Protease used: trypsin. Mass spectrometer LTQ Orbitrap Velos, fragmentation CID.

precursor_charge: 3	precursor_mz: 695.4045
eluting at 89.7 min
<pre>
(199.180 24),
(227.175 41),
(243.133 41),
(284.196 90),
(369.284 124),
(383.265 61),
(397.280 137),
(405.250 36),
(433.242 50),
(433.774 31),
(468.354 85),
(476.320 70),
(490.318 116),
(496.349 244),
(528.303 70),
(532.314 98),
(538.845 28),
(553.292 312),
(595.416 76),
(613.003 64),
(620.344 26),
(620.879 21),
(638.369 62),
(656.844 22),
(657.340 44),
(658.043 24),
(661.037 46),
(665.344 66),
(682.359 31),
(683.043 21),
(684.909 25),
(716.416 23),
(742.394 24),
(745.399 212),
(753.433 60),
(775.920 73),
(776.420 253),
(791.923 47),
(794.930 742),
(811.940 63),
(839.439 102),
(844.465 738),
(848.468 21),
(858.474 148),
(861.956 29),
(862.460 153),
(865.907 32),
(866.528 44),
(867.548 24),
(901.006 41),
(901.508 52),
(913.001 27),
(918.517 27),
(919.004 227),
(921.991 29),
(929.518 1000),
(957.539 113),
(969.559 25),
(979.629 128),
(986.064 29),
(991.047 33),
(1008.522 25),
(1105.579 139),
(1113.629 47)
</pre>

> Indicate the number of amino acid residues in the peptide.
18 amino acid residues.

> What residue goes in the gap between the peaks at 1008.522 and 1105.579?
The residue mass of proline (P) is 97.053, which matches the gap of 97.057.

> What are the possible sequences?
  LLGLVVDRLPYQ[Deamidated]EEVVIK	98%

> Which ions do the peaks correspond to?
ion	m/z
a2	199.180
b2	227.175
b3	284.196
a4	369.284
internal-LGLV	383.265
b4	397.280
b8++	433.774
a5	468.354
b9++	490.318
b5	496.349
b10++	538.845
y9++	553.292
b6	595.416
y6	716.416
y12++	745.399
y13++	794.930
y14++	844.465
y15++	901.006
y15++ M+1	901.508
b16++	913.001
y16++	929.518
b17++	969.559
b9	979.629
y17++	986.064
y8	1008.522
y9	1105.579